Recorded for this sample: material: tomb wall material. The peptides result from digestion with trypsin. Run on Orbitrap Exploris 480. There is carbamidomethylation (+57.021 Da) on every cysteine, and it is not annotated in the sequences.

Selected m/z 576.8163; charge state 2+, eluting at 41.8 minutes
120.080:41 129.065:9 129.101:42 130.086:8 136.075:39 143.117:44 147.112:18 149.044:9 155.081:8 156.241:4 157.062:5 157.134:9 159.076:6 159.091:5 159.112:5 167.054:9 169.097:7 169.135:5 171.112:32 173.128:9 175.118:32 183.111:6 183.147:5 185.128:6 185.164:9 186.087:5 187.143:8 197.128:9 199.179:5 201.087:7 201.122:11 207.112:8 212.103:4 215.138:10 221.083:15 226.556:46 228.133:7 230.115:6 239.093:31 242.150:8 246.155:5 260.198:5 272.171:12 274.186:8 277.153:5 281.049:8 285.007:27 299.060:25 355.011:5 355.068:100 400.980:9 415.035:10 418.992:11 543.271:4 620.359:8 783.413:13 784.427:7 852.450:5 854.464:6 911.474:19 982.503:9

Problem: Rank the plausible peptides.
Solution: GLAGAYSSSVLK [near certain]

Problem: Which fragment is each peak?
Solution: y(1)-H2O (129.101); y(1)-NH3 (130.086); Y immonium (136.075); a(2) (143.117); y(1) (147.112); b(2) (171.112); b(3) (242.150); y(2) (260.198); y(6) (620.359); y(7) (783.413); y(8) (854.464); y(9) (911.474); y(10) (982.503)